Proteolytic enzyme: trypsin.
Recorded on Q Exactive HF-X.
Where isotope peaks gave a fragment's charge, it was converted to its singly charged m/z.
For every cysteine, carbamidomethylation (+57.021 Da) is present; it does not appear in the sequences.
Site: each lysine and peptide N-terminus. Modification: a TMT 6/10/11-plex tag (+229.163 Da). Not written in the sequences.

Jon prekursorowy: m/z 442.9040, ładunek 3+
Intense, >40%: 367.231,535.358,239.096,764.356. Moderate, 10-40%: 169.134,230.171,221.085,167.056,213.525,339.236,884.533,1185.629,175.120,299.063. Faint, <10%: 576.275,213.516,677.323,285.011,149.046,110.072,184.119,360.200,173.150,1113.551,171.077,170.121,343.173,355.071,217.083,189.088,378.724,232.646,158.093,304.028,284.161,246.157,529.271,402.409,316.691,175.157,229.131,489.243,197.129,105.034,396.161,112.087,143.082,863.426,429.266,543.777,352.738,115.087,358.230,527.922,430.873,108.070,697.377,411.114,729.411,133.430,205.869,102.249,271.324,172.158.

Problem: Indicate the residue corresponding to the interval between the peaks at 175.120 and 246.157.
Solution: It works out to 71.037, which fits alanine (A) (residue mass 71.037).

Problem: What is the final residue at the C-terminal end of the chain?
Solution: Arginine, R.

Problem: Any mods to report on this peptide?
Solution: No modifications to list.

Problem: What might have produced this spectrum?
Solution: HPVSTSENAR
Reliability: high
Could also be: none

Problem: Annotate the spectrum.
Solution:
175.120 y1 +R
246.157 y2 +A
360.200 y3 +N
489.243 y4 +E
576.275 y5 +S
677.323 y6 +T
764.356 y7 +S
863.426 y8 +V
367.231 b1 +H
184.119 b1^2
232.646 b2^2 +P
158.093 y1-NH3
229.131 y2-NH3
343.173 y3-NH3
316.691 b4-H2O^2
339.236 a1
535.358 a3
169.134 internal PV-CO
171.077 internal ST-H2O
189.088 internal ST
197.129 internal PV
217.083 internal SE
284.161 internal PVS
110.072 imm H
112.087 imm R-NH3
230.171 tag ion

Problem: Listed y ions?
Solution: y1, y2, y3, y4, y5, y6, y7 and y8.

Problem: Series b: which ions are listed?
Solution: b1 and b2.